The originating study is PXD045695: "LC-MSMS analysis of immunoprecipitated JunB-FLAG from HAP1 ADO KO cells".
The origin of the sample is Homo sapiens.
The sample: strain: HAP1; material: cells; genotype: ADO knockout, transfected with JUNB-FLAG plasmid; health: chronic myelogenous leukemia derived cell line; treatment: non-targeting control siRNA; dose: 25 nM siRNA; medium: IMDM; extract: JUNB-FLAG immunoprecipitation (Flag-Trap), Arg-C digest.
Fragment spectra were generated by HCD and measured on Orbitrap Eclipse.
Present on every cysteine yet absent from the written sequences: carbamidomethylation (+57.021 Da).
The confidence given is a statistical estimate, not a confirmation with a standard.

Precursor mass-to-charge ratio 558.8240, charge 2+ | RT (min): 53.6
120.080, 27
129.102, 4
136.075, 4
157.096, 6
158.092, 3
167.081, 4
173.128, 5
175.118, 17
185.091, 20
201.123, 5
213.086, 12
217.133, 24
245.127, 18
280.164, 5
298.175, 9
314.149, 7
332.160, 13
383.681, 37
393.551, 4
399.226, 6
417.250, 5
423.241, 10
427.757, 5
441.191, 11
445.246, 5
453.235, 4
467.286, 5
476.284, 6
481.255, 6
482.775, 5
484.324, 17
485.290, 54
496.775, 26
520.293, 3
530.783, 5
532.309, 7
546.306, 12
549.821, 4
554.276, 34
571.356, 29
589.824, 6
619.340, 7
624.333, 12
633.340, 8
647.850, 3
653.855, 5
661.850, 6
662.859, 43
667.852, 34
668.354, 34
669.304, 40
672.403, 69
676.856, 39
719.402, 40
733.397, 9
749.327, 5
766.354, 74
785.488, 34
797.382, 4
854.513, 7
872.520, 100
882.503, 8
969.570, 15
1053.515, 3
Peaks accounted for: 175.118 (y1) | 484.324 (y4) | 571.356 (y5) | 672.403 (y6) | 785.488 (y7) | 872.520 (y8) | 969.570 (y9) | 485.290 (y9(2+)) | 245.127 (b2) | 332.160 (b3) | 445.246 (b4) | 158.092 (y1-NH3) | 854.513 (y8-H2O) | 427.757 (y8-H2O(2+)) | 476.284 (y9-H2O(2+)) | 314.149 (b3-H2O) | 217.133 (a2) | 417.250 (a4) | 549.821 (prec-H2O(2+)) | 157.096 (internal-PS-CO) | 167.081 (internal-PS-H2O) | 173.128 (internal-SL-CO) | 185.091 (internal-PS) | 201.123 (internal-SL) | 280.164 (internal-PSL-H2O) | 298.175 (internal-PSL) | 399.226 (internal-PSLT) | 120.080 (imm(F))
Suggested sequence: FPSLTSPVLR
Match probability: 99%
Modified residues: none | Elemental formula: C52H85N13O14 | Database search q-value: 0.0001 | From protein: NHS-like protein 2 (NHSL2, Q5HYW2) | Location: 337-346 | Taxon: Homo sapiens